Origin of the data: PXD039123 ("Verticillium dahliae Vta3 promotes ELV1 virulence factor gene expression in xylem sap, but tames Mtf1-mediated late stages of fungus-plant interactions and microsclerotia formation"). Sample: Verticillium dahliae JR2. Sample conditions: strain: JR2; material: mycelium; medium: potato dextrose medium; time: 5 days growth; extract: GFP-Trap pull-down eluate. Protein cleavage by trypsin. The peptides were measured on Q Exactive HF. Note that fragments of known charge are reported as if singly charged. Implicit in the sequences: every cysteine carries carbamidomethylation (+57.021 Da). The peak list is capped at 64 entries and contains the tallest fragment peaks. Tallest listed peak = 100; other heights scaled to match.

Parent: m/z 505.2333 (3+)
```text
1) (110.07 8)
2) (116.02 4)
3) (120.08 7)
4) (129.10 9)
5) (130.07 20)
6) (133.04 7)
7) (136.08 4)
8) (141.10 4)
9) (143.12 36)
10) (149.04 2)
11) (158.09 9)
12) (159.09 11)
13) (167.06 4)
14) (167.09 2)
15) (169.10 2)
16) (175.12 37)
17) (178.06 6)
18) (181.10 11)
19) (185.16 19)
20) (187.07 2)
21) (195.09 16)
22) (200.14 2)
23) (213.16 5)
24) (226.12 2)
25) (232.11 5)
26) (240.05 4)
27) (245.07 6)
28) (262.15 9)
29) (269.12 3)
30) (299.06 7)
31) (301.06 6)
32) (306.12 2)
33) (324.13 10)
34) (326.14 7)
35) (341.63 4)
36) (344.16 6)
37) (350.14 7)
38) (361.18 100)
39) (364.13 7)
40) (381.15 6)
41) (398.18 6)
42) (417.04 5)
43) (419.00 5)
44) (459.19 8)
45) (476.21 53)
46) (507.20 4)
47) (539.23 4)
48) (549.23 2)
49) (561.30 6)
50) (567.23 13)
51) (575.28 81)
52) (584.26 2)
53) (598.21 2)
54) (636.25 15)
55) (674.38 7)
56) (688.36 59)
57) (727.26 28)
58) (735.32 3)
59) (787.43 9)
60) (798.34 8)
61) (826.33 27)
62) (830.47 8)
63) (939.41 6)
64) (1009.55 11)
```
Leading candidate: GHEGWCVLVDGER
P(correct): 99%
Molecular formula: C64H96N20O21S | Precursor error: +0.1 ppm | Bond coverage: 10 of 12 | Residues the ladder does not order: G1-H2, G11-E12
Matched peaks:
ion	m/z
immonium H	110.07
immonium C(cam)	133.04
y1-NH3	158.09
immonium W	159.09
a2	167.09
y1	175.12
y3++	181.10
int. VL-CO	185.16
int. EG	187.07
b2	195.09
int. VL	213.16
b3-H2O	306.12
b3	324.13
y3-NH3	344.16
y3	361.18
b6++	364.13
b4	381.15
y4-NH3	459.19
y4	476.21
a5	539.23
b5	567.23
y5	575.28
y6	688.36
b6	727.26
y7	787.43
a7	798.34
b7	826.33
b8	939.41